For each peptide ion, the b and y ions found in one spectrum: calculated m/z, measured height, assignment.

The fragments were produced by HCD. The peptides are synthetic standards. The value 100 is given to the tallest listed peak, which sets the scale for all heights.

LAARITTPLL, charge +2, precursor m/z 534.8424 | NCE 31
132.102 [23] [y1]
185.128 [9] [b2]
245.186 [6] [y2]
256.166 [1] [b3]
342.239 [42] [y3]
364.227 [7] [b7 2+]
412.267 [3] [b4]
412.753 [24] [b8 2+]
443.286 [7] [y4]
469.295 [4] [b9 2+]
525.351 [3] [b5]
626.398 [11] [b6]
727.446 [100] [b7]
824.499 [3] [b8]
884.556 [10] [y8]
937.583 [38] [b9]
955.594 [5] [y9]

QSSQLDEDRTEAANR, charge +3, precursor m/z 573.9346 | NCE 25
175.119 [1] [y1]
216.098 [12] [b2]
303.130 [7] [b3]
360.199 [2] [y3]
409.217 [7] [y7 2+]
431.236 [8] [y4]
466.731 [18] [y8 2+]
531.252 [30] [y9 2+]
560.279 [3] [y5]
588.766 [100] [y10 2+]
645.308 [77] [y11 2+]
661.326 [1] [y6]
709.337 [16] [y12 2+]
752.853 [44] [y13 2+]
796.369 [26] [y14 2+]

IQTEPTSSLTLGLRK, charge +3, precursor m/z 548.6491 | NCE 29
147.113 [4] [y1]
242.150 [27] [b2]
473.319 [13] [y4]
487.803 [2] [y9 2+]
586.404 [8] [y5]
586.854 [100] [y11 2+]
651.375 [7] [y12 2+]
687.451 [12] [y6]
701.899 [58] [y13 2+]
765.928 [8] [y14 2+]
800.535 [3] [y7]
887.567 [3] [y8]
974.599 [6] [y9]
1172.700 [12] [y11]

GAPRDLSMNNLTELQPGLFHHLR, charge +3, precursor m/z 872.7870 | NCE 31
175.119 [8] [y1]
288.203 [3] [y2]
425.262 [6] [y3]
440.251 [4] [y7 2+]
488.777 [25] [y8 2+]
528.748 [11] [b10 2+]
562.321 [7] [y4]
585.290 [6] [b11 2+]
610.331 [4] [b6]
635.814 [9] [b12 2+]
697.363 [6] [b7]
700.335 [4] [b13 2+]
709.389 [7] [y5]
828.403 [4] [b8]
879.495 [7] [y7]
942.446 [8] [b9]
976.548 [100] [y8]
1056.489 [13] [b10]
1104.606 [18] [y9]
1169.573 [6] [b11]
1217.690 [9] [y10]
1270.621 [5] [b12]
1346.733 [6] [y11]
1399.663 [10] [b13]
1447.781 [8] [y12]
1512.748 [6] [b14]
1640.806 [9] [b15]

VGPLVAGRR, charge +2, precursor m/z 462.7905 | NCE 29
157.097 [7] [b2]
175.119 [41] [y1]
230.143 [3] [y4 2+]
254.150 [12] [b3]
367.234 [13] [b4]
384.746 [99] [y7 2+]
388.242 [10] [y3]
413.256 [100] [y8 2+]
459.279 [37] [y4]
466.302 [6] [b5]
558.347 [18] [y5]
671.431 [9] [y6]
750.462 [16] [b8]
768.484 [23] [y7]
825.505 [4] [y8]

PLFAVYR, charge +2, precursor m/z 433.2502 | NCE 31
175.119 [11] [y1]
211.144 [23] [b2]
338.182 [3] [y2]
358.213 [3] [b3]
429.250 [1] [b4]
437.251 [7] [y3]
508.288 [26] [y4]
655.356 [100] [y5]
768.440 [38] [y6]

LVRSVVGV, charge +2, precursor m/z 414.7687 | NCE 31
118.086 [64] [y1]
175.108 [90] [y2]
213.160 [5] [b2]
274.176 [3] [y3]
278.184 [2] [b5 2+]
369.261 [12] [b3]
456.293 [23] [b4]
555.361 [100] [b5]
616.378 [23] [y6]
654.430 [84] [b6]
711.451 [65] [b7]
715.446 [14] [y7]

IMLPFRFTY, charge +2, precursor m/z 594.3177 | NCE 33
182.081 [3] [y1]
245.132 [46] [b2]
283.129 [1] [y2]
358.216 [2] [b3]
415.713 [24] [y6 2+]
472.255 [4] [y7 2+]
586.298 [3] [y4]
733.367 [8] [y5]
830.420 [100] [y6]
943.504 [35] [y7]
1006.554 [1] [b8]
1074.544 [8] [y8]

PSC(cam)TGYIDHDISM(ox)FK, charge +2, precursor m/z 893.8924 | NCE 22
294.181 [18] [y2]
345.123 [12] [b3]
446.170 [16] [b4]
528.249 [43] [y4]
641.333 [43] [y5]
666.255 [53] [b6]
756.360 [12] [y6]
779.339 [16] [b7]
801.850 [100] [y13 2+]
820.840 [45] [b14 2+]
845.366 [78] [y14 2+]
1008.445 [61] [y8]
1031.425 [29] [b9]
1121.530 [63] [y9]
1146.452 [45] [b10]
1259.536 [45] [b11]
1284.593 [16] [y10]
1341.614 [45] [y11]
1493.604 [12] [b13]

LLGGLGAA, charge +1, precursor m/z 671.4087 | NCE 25
218.114 [5] [y3]
227.175 [4] [b2]
284.197 [2] [b3]
331.198 [13] [y4]
341.218 [36] [b4]
388.219 [13] [y5]
445.241 [59] [y6]
454.302 [70] [b5]
511.324 [29] [b6]
558.325 [6] [y7]
582.361 [100] [b7]